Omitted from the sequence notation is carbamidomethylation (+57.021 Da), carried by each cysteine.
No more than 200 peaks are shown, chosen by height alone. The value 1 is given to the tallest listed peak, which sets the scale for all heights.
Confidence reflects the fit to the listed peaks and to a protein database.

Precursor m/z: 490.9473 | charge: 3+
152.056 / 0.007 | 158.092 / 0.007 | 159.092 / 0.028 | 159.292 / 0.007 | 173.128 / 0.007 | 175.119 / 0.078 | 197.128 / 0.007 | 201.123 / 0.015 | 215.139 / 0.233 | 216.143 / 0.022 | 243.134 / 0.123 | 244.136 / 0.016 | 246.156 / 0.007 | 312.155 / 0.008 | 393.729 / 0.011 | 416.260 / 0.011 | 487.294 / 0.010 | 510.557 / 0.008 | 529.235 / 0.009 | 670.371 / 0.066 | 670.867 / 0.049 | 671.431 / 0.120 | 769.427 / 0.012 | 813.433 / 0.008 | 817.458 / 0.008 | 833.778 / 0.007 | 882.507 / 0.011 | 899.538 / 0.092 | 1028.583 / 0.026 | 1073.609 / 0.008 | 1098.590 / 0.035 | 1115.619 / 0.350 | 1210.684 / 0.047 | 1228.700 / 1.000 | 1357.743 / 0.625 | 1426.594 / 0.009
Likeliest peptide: IEISELN(deam)RVIQR (high)
Calculated monoisotopic mass: 1469.8202 Da | Precursor error: -0.1 ppm | Matched intensity: 96% | Bonds covered: 9 of 11 | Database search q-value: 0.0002 | Neutral mass: 1469.820 Da
Peak assignments:
158.092	y1-NH3
173.128	internal-IS-CO
175.119	y1
201.123	internal-IS
215.139	a2
216.143	a2 isotope
243.134	b2
244.136	b2 isotope
393.729	y6 2+
416.260	y3
670.371	y11-H2O 2+
670.867	y11-H2O 2+ isotope
671.431	y5
769.427	y6-NH3
882.507	y7-NH3
899.538	y7
1028.583	y8
1098.590	y9-NH3
1115.619	y9
1210.684	y10-H2O
1228.700	y10
1357.743	y11

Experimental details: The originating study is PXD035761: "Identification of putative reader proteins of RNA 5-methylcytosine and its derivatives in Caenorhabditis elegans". Sample organism: Caenorhabditis elegans. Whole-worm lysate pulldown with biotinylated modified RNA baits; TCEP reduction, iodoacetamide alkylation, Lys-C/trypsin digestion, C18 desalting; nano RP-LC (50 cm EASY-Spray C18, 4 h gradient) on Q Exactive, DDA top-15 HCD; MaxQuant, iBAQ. Sample details: material: whole worm lysate, RNA bait pulldown; time: gravid adult; medium: NGM plates with E. coli HB101. Digestion was done with trypsin. MS/MS acquired on Q Exactive. These are deconvoluted peaks, so an ion of higher charge, the precursor included, can appear at its 1+ m/z.